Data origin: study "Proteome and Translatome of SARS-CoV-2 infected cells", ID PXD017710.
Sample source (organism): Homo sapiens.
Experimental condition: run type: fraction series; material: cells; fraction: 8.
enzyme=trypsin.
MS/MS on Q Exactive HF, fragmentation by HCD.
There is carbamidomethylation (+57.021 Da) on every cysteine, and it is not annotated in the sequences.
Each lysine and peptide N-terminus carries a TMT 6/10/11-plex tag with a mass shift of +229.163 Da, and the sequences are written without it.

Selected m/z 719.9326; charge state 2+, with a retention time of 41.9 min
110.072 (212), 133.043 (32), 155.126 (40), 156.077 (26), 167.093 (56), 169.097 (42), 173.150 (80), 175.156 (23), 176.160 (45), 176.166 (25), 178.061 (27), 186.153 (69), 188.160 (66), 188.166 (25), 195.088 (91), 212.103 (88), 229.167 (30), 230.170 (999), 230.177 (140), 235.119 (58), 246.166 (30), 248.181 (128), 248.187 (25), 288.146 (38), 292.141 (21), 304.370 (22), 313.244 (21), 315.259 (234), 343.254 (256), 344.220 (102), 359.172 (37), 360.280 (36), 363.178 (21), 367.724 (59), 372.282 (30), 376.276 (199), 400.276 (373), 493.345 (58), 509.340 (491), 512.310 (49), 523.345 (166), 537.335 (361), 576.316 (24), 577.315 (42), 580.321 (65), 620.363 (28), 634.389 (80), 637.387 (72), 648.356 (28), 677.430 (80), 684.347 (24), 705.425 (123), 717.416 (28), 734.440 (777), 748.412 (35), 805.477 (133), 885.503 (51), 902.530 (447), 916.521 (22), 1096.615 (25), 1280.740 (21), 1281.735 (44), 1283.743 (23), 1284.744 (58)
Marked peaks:
ion	m/z
immonium H	110.072
internal GH-CO	167.093
internal PA	169.097
internal GH	195.088
internal PN	212.103
intact tag	230.170
internal HP	235.119
internal GHP	292.141
a(1)	315.259
b(1)	343.254
internal PNF	359.172
internal GHPA	363.178
y(4) 2+	367.724
a(2)	372.282
y(1)	376.276
b(2)	400.276
a(3)	509.340
y(2)	523.345
b(3)	537.335
y(3)-NH3	620.363
b(4)	634.389
y(3)	637.387
a(5)	677.430
b(5)	705.425
y(4)-NH3	717.416
y(4)	734.440
y(5)	805.477
y(6)-NH3	885.503
y(6)	902.530
b(7)	916.521
y(8)	1096.615
Interpretation: IGHPAPNFK
Estimated confidence: very high
Mods: only the fixed ones; Elemental formula: C62[13C]8H109N15[15N]2O15; Theoretical neutral mass: 1437.8498 Da; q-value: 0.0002; From protein: Peroxiredoxin-1 (PRDX1, Q06830); Order not fixed by the main ion series: none